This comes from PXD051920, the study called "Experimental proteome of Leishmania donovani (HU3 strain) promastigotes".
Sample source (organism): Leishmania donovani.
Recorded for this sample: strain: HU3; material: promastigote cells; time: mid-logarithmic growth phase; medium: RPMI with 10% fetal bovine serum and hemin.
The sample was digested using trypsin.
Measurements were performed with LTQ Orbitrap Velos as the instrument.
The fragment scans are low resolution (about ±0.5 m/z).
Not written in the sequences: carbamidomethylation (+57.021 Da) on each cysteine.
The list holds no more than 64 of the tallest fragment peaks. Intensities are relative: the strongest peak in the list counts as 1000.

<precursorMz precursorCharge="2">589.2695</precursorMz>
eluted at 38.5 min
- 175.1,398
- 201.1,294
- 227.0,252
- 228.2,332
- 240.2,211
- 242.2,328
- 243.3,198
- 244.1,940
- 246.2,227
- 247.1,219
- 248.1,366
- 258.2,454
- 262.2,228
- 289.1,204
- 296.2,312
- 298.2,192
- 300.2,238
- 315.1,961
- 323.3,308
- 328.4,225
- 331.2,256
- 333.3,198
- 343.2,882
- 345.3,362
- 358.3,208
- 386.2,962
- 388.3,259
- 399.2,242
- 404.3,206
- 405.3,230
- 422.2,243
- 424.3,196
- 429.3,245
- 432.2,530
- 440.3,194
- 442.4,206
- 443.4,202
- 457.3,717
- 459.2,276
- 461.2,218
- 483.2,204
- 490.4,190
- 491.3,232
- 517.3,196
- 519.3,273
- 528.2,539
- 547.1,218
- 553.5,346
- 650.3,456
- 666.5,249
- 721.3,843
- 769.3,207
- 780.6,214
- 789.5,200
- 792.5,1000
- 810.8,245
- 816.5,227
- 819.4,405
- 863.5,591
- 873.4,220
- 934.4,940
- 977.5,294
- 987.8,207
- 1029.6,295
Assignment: DQAAAADMAADK
Probability: 0.90
Alternative assignments: none found
Modifications: none
Error: +13.9 ppm
Cleavages seen: 8 of 11
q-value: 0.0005
Measured neutral mass: 1176.524 Da
Matched peaks: b2-NH3 (227.0); b2 (244.1); y2 (262.2); b3-NH3 (298.2); b3 (315.1); y3 (333.3); a4 (358.3); b4 (386.2); y4 (404.3); a5 (429.3); y9²⁺ (432.2); b5-NH3 (440.3); b5 (457.3); y5-H2O (517.3); b6 (528.2); y6 (650.3); y7 (721.3); y8 (792.5); y9 (863.5); y10 (934.4)